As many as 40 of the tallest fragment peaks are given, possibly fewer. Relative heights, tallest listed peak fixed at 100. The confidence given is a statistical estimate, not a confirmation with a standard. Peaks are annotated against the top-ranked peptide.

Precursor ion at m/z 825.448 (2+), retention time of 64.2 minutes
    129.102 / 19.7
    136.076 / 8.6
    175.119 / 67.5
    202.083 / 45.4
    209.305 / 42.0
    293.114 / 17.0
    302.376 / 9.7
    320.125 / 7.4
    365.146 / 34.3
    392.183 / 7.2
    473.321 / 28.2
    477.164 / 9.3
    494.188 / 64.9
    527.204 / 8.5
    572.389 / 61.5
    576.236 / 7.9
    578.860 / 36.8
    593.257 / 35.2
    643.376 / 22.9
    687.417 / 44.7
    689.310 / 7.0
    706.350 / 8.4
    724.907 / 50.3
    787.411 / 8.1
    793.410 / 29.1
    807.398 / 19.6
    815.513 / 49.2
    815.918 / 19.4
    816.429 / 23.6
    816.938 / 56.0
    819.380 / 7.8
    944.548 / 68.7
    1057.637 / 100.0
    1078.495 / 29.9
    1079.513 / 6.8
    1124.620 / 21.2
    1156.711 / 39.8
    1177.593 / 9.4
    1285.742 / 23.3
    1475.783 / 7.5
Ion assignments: 175.119 y1 | 473.321 y4 | 572.389 y5 | 687.417 y6 | 815.513 y7 | 944.548 y8 | 1057.637 y9 | 1156.711 y10 | 578.860 y10++ | 1285.742 y11 | 643.376 y11++ | 724.907 y12++ | 202.083 b2 | 365.146 b3 | 494.188 b4 | 593.257 b5 | 706.350 b6 | 1078.495 b9 | 1177.593 b10 | 1475.783 b13 | 477.164 b4-NH3 | 576.236 b5-NH3 | 689.310 b6-NH3 | 816.429 precursor-H2O++ | 816.938 precursor-NH3++ | 293.114 internal YE | 392.183 internal YEV | 136.076 Y immonium
Assignment: SNYEVLEKDVGLKR (99%)
Protein: Focal adhesion kinase 1 (PTK2, Q05397)
Species: Homo sapiens
Order not fixed by the main ion series: S1-N2, G11-K13

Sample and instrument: In terms of species, the sample is from Homo sapiens. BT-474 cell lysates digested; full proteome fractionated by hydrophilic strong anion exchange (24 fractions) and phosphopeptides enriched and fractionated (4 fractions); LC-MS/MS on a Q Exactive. Conditions of this sample: material: cultured breast cancer cells. The peptides come from proteins digested with trypsin. Spectra were acquired by HCD fragmentation.